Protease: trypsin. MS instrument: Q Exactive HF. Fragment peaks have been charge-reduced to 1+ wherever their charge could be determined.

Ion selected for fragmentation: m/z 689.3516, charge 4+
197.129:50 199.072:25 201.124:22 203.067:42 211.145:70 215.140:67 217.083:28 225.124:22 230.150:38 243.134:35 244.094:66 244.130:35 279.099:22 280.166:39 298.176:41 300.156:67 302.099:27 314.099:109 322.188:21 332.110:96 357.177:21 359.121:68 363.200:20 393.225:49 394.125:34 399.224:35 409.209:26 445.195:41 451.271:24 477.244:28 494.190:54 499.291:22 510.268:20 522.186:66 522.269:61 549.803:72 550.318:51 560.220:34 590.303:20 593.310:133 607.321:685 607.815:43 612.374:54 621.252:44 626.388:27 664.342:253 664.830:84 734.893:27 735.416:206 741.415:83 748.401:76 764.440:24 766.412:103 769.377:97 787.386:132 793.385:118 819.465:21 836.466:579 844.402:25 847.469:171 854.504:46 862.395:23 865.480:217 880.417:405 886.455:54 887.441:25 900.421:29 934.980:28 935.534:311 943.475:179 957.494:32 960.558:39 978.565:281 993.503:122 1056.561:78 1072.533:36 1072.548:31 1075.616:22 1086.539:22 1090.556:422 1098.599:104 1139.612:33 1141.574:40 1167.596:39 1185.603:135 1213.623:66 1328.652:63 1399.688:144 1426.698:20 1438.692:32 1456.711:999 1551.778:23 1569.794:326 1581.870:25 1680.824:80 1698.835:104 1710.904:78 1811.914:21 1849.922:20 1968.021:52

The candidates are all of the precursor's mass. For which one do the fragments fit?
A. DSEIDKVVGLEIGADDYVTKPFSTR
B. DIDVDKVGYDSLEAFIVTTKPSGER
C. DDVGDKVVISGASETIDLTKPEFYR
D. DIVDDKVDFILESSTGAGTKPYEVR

A - DSEIDKVVGLEIGADDYVTKPFSTR. Per candidate, the matched b and y ions number 28 for A, 1 for B, 0 for C and 1 for D.

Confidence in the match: 0.99
Interpreted peaks: SE-H2O internal 199.072 | VT internal 201.124 | b2 203.067 | EI-CO internal 215.140 | SE internal 217.083 | EI-H2O internal 225.124 | TK internal 230.150 | EI internal 243.134 | GAD internal 244.094 | DK internal 244.130 | DY internal 279.099 | GLE internal 300.156 | ADD internal 302.099 | b3-H2O 314.099 | b3 332.110 | IGAD internal 357.177 | GADD internal 359.121 | y3 363.200 | DDY internal 394.125 | VGLE internal 399.224 | b4 445.195 | y4 510.268 | y9²⁺ 549.803 | b5 560.220 | b11²⁺ 593.310 | y5 607.321 | y11²⁺ 664.830 | y6 735.416 | b7-H2O 769.377 | b7 787.386 | y7 836.466 | b8 886.455 | y17²⁺ 934.980 | y8 935.534 | b9 943.475 | b10 1056.561 | y9 1098.599 | b11-H2O 1167.596 | b11 1185.603 | y10 1213.623 | y11 1328.652 | y12 1399.688 | y13-H2O 1438.692 | y13 1456.711 | y14-H2O 1551.778 | y14 1569.794 | y15-H2O 1680.824 | y15 1698.835 | y16 1811.914 | y18 1968.021